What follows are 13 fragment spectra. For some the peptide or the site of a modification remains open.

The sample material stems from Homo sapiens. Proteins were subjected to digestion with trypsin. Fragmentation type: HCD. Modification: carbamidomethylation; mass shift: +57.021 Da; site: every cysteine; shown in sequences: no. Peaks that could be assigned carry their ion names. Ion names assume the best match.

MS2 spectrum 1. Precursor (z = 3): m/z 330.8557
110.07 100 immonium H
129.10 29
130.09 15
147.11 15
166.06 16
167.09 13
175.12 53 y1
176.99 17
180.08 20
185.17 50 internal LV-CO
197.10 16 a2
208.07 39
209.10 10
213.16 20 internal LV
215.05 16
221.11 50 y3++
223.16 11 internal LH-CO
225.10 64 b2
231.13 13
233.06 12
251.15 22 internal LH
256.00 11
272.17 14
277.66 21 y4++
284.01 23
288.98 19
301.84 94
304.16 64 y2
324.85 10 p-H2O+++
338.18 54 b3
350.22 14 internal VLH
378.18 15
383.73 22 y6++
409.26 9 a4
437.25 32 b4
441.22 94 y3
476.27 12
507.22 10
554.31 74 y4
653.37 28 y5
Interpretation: HSLVLHQ(deam)R
Confidence: 99%
Formula: C43H71N15O12; Monoisotopic mass: 989.5407 Da; Precursor mass error: +4.6 ppm; Backbone bonds with an ion: 6 of 7; Taxon: Homo sapiens

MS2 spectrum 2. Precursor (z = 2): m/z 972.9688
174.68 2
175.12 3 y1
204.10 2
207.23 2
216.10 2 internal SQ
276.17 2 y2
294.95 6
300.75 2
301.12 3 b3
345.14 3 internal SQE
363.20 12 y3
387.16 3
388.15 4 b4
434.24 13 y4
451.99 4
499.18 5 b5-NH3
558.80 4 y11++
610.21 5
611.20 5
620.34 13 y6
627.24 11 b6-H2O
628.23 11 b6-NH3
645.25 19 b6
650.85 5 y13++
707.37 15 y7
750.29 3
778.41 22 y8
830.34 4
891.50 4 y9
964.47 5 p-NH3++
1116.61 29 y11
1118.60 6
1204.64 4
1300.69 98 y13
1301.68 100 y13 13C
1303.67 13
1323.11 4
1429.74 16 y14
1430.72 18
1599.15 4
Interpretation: AN(deam)NSQEPSPQLASSVASTR
Confidence: 55%
Next best: ANN(deam)SQEPSPQLASSVASTR, 40%
Taxon: Homo sapiens

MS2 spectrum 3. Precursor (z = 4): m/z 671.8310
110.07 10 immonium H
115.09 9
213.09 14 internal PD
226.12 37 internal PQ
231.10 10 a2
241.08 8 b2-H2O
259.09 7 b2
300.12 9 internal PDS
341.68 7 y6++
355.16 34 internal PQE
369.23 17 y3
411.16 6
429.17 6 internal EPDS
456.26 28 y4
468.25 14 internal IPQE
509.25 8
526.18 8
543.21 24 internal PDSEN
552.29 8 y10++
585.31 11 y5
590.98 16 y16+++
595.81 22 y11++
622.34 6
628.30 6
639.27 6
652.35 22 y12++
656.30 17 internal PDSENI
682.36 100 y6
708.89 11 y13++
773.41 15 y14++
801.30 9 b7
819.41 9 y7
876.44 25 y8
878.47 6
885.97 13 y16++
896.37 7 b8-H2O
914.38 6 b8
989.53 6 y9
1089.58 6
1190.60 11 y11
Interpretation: EEPDSENIPQELLSNLGHPESPPR
Confidence: 99%
Formula: C114H178N32O43; Monoisotopic mass: 2683.2726 Da; Precursor mass error: +8.3 ppm; Backbone bonds with an ion: 15 of 23; Taxon: Homo sapiens

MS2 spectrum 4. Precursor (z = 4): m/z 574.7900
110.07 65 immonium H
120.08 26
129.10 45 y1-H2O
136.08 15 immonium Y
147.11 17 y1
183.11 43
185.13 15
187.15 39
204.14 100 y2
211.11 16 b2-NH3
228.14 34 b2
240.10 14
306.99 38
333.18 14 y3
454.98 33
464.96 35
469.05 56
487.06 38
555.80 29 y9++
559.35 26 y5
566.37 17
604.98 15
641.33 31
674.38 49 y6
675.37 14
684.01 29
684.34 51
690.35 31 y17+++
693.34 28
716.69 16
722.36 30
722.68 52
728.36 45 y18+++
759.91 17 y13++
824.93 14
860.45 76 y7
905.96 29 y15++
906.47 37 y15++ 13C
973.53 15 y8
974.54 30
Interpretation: LNEQ(deam)YEHASIHLWDLLEGK
Confidence: 85%
Next best: LNEQYEHASIHLWDLLEGK via the M+1 peak, 15%
Formula: C104H154N26O33; Monoisotopic mass: 2295.1172 Da; Precursor mass error: +6.0 ppm; Backbone bonds with an ion: 12 of 18; Taxon: Homo sapiens

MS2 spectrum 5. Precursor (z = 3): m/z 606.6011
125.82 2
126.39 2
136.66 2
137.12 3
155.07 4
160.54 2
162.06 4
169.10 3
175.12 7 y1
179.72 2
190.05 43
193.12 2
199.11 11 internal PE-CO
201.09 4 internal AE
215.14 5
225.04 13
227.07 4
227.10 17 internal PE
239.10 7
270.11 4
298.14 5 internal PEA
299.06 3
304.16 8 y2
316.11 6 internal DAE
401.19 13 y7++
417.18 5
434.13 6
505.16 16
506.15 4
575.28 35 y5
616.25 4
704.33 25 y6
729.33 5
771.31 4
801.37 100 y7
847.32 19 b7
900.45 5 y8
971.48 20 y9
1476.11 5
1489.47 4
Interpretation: (carb)-M(ox)QDAENVAVPEAAEER
Confidence: 90%
Formula: C72H116N22O31S; Monoisotopic mass: 1816.7898 Da; Precursor mass error: -4.6 ppm; Backbone bonds with an ion: 7 of 15; Taxon: Homo sapiens

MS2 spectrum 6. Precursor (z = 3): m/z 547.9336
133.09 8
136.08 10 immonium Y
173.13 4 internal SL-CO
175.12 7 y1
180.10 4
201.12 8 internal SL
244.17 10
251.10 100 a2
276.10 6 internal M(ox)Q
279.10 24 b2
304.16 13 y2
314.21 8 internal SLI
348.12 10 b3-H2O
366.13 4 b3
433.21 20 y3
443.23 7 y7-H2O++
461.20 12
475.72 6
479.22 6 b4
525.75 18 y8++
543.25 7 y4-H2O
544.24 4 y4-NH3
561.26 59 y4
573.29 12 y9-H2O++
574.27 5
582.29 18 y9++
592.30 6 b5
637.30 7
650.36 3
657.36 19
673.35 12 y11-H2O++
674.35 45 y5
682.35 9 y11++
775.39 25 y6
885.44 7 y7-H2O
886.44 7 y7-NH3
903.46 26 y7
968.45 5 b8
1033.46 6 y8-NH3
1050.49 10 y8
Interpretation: DYSLIM(ox)QTLQEER
Confidence: 99%
Formula: C69H112N18O26S; Monoisotopic mass: 1640.7716 Da; Precursor mass error: +4.5 ppm; Backbone bonds with an ion: 11 of 12; Taxon: Homo sapiens

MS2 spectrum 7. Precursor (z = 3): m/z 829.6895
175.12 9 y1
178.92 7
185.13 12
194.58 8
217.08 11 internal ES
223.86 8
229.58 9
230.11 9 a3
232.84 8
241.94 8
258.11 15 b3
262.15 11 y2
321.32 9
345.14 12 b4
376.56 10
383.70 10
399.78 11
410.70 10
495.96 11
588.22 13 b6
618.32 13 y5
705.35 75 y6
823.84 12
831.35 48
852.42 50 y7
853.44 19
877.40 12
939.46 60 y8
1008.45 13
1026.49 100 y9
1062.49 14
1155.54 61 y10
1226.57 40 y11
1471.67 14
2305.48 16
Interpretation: AADSQN(deam)SGEGNTGAAESSFSQEVSR
Confidence: 60%
Next best: AADSQ(deam)NSGEGNTGAAESSFSQEVSR, 20%; AADSQNSGEGN(deam)TGAAESSFSQEVSR, 15%
Taxon: Homo sapiens

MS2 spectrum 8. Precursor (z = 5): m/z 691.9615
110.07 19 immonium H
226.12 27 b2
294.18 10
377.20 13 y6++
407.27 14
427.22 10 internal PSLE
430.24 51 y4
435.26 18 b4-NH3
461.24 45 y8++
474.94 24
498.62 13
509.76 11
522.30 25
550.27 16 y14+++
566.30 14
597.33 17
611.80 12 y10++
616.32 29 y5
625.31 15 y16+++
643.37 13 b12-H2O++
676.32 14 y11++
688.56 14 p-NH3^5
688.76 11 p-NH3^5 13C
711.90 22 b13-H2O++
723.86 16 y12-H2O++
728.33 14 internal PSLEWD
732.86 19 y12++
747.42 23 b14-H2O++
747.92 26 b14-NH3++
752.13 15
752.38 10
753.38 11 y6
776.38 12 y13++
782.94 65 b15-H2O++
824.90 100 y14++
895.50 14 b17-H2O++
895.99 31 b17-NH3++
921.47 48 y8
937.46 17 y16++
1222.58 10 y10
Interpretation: QPLLLLDRPEGAHAAPQPSLEWDPAHWPTGR
Confidence: 90%
Formula: C157H235N45O44; Monoisotopic mass: 3454.7535 Da; Precursor mass error: +5.1 ppm; Backbone bonds with an ion: 11 of 30; Taxon: Homo sapiens

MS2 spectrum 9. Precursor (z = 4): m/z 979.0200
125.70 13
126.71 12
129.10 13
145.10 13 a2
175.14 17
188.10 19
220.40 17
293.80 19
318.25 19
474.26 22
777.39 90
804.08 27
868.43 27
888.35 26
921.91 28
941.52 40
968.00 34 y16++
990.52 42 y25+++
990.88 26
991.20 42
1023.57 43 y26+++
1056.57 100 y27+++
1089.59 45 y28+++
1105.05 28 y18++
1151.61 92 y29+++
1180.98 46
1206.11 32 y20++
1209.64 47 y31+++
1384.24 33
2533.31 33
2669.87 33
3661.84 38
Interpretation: ATNSSWVVVFKALVTTHHLMVHGNERFIQ(deam)YLASR
Confidence: 40%
Next best: ATNSSWVVVFKALVTTHHLMVHGN(deam)ERFIQYLASR, 35%; ATNSSWVVVFKALVTTHHLMVHGNERFIQYLASR via the M+1 peak, 15%
Taxon: Homo sapiens

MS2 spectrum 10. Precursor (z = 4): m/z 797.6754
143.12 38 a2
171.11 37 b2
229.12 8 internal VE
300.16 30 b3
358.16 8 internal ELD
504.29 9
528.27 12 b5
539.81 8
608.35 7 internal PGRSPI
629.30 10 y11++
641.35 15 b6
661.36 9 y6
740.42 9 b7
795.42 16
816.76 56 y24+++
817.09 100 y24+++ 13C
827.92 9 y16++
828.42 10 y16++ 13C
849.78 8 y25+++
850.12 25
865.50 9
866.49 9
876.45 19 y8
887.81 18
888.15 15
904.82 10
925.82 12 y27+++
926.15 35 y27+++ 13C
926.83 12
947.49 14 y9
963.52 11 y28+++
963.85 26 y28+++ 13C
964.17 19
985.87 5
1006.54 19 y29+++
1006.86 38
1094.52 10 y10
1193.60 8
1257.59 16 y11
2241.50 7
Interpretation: AVELDLVPGRSPISVAAAAIYM(ox)ASQASAEKR
Confidence: 90%
Formula: C138H231N39O45S; Monoisotopic mass: 3186.6707 Da; Precursor mass error: +0.6 ppm; Backbone bonds with an ion: 12 of 30; Taxon: Homo sapiens

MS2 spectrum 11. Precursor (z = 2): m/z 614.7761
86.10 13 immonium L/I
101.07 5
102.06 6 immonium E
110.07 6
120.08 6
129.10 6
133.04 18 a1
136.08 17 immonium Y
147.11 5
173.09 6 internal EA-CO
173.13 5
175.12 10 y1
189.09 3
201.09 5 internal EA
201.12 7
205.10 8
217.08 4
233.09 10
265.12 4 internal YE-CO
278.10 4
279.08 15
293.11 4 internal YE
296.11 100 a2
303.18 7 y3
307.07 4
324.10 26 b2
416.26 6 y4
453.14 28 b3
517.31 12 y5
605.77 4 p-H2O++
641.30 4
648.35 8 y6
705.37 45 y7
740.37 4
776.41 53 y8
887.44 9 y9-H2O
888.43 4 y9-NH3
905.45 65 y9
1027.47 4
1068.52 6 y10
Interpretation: CYEAGMTLGAR
Confidence: 99%
Formula: C50H81N15O17S2; Monoisotopic mass: 1227.5376 Da; Precursor mass error: +0.0 ppm; Backbone bonds with an ion: 9 of 10; Taxon: Homo sapiens

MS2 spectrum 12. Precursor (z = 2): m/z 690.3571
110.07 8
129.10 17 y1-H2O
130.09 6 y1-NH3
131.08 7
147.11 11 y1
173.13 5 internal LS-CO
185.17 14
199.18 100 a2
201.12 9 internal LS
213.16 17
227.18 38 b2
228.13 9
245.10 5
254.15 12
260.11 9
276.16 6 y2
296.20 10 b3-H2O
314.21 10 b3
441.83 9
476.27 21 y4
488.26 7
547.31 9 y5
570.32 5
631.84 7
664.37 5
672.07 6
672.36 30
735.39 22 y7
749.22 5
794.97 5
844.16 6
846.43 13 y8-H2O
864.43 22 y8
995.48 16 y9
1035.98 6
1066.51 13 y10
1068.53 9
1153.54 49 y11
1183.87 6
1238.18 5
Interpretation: LLSAMESTASLEK
Confidence: 99%
Formula: C58H102N14O22S; Monoisotopic mass: 1378.7014 Da; Precursor mass error: -1.3 ppm; Backbone bonds with an ion: 9 of 12; Taxon: Homo sapiens

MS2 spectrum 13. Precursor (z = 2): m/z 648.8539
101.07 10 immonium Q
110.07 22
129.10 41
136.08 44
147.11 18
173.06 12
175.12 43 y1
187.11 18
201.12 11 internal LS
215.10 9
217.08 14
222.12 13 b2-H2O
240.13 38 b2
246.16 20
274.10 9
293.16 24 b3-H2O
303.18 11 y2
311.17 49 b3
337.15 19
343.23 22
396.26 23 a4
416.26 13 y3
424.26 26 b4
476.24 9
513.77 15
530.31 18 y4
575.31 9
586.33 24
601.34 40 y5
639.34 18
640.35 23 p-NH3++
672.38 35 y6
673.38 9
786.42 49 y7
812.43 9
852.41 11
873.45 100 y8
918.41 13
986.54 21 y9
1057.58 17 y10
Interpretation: (pyro)-QKALSNAANLQR
Confidence: 99%
Formula: C54H93N19O18; Monoisotopic mass: 1295.6946 Da; Precursor mass error: -1.0 ppm; Backbone bonds with an ion: 10 of 11; Taxon: Homo sapiens